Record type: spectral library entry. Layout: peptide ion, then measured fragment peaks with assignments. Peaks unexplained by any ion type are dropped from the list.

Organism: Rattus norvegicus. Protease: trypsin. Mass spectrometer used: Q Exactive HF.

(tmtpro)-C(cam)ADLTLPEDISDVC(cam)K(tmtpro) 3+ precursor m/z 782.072
199.108 / 8 internal-PE-CO
201.123 / 6 internal-IS
227.103 / 14 internal-PE
305.214 / 12 cleaved tag
342.129 / 75 internal-PED
451.320 / 37 y1
455.213 / 16 internal-LPED
465.245 / 10 b1
536.282 / 9 b2
542.246 / 5 internal-PEDIS
611.351 / 100 y2
651.309 / 55 b3
657.273 / 17 internal-PEDISD
710.419 / 32 y3
736.397 / 4 a4
764.393 / 37 b4
825.446 / 24 y4
837.446 / 7 a5
847.430 / 82 b5-H2O
865.440 / 99 b5
894.467 / 4 y5-H2O
912.478 / 49 y5
950.531 / 11 a6
960.513 / 44 b6-H2O
978.524 / 87 b6
1025.563 / 7 y6
1140.589 / 8 y7
1204.620 / 3 b8
1269.632 / 3 y8
1319.648 / 13 b9
1348.674 / 4 y9-H2O
1366.685 / 21 y9
ID confidence: very strong

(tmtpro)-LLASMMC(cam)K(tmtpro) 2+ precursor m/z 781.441
305.214 / 19 cleaved tag
390.303 / 14 a1
418.298 / 40 b1
451.319 / 20 y1
503.387 / 4 a2
531.382 / 26 b2
602.419 / 20 b3
611.350 / 17 y2
689.451 / 19 b4
742.391 / 17 y3
792.497 / 4 a5
802.482 / 7 b5-H2O
820.492 / 15 b5
873.431 / 12 y4
951.531 / 14 b6
960.463 / 22 y5
1031.500 / 23 y6
1111.563 / 7 b7
1144.584 / 22 y7
1561.874 / 100 precursor
ID confidence: very strong

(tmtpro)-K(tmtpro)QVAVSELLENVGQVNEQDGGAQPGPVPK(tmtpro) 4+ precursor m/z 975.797
155.081 / 6 internal-PG
169.133 / 8 internal-PV-CO
186.087 / 2 internal-GQ
197.128 / 2 internal-PV
214.118 / 2 internal-NV
244.092 / 3 internal-EN
252.134 / 3 internal-PGP
254.150 / 2 internal-GPV
301.114 / 2 internal-QDG
305.214 / 2 cleaved tag
351.202 / 10 internal-PGPV
451.319 / 5 y1
487.178 / 2 internal-NEQD
548.372 / 100 y2
647.441 / 2 y3
737.516 / 4 b1
744.493 / 11 y4
801.514 / 9 y5
865.574 / 2 b2
898.567 / 84 y6
964.643 / 7 b3
1009.602 / 3 y7-NH3
1026.625 / 3 y7
1035.679 / 10 b4
1134.748 / 18 b5
1221.780 / 6 b6
1322.827 / 2 a7
1332.812 / 5 b7-H2O
1350.823 / 29 b7
1435.912 / 3 a8
1463.907 / 49 b8
1576.990 / 34 b9
1678.039 / 2 a10
1706.033 / 42 b10
1792.080 / 4 a11
1802.055 / 5 b11-H2O
1820.074 / 51 b11
1891.148 / 4 a12
1901.129 / 4 b12-H2O
1919.144 / 37 b12
1959.143 / 4 b13-NH3
1976.165 / 16 b13
2076.228 / 3 a14
2087.201 / 7 b14-NH3
2104.223 / 16 b14
2186.271 / 3 b15-NH3
2203.292 / 11 b15
2317.332 / 3 b16
2446.378 / 7 b17
ID confidence: very strong